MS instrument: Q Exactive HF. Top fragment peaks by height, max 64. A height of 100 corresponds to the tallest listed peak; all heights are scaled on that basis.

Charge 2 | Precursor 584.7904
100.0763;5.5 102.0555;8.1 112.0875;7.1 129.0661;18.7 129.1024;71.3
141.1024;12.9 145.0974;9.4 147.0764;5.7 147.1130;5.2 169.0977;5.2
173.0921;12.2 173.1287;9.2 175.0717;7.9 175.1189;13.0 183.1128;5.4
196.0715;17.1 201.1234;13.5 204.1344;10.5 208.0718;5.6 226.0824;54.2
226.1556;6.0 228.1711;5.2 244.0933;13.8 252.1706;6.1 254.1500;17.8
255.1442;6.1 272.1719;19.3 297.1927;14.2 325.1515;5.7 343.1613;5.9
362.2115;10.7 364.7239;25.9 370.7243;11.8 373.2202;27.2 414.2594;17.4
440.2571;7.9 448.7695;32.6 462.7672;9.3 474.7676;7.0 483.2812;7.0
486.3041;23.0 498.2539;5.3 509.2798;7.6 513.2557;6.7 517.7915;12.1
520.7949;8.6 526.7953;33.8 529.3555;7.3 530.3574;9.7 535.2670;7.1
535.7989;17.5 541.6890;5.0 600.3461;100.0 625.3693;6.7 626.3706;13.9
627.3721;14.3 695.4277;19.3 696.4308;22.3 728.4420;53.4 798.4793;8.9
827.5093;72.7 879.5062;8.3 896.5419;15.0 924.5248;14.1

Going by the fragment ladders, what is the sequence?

The precursor at m/z 584.7904, charge 2+, has a neutral mass of 1167.566 Da.

y ladder as read from the C-terminus, with water plus a proton (19.018) as the base:
y1 175.1189: +156.1011 = R
y2 272.1719: +97.0530 = P
y3 373.2202: +101.0483 = T
y4 486.3041: +113.0839 = L/I
y5 600.3461: +114.0420 = N
y6 728.4420: +128.0959 = K
y7 827.5093: +99.0673 = V
What remains between the final y ion and the whole peptide (MH+)? 341.06 = an unresolved gap

These steps get as far as (341.06 Da)VKNLTPR, leaving the gaps open. Read L as L or I.

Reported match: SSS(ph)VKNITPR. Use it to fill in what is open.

Gap 341.06 -> SSS(ph) (341.062)
Its calculated mass is 1167.565 Da, and the precursor gives 1167.566.

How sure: 98%
Fragment annotation: {"imm R-NH3": 112.0875, "a(2)+": 147.0764, "b(2)+": 175.0717, "y(1)+": 175.1189, "int. VK": 228.1711, "b(3)-H3PO4+": 244.0933, "y(2)-NH3+": 255.1442, "y(2)+": 272.1719, "b(4)-H3PO4+": 343.1613, "y(6)++": 364.7239, "y(3)+": 373.2202, "y(7)++": 414.2594, "y(8)-H3PO4++": 448.7695, "y(4)+": 486.3041, "prec-H3PO4++": 535.7989, "y(5)+": 600.3461, "y(6)+": 728.4420, "y(7)+": 827.5093}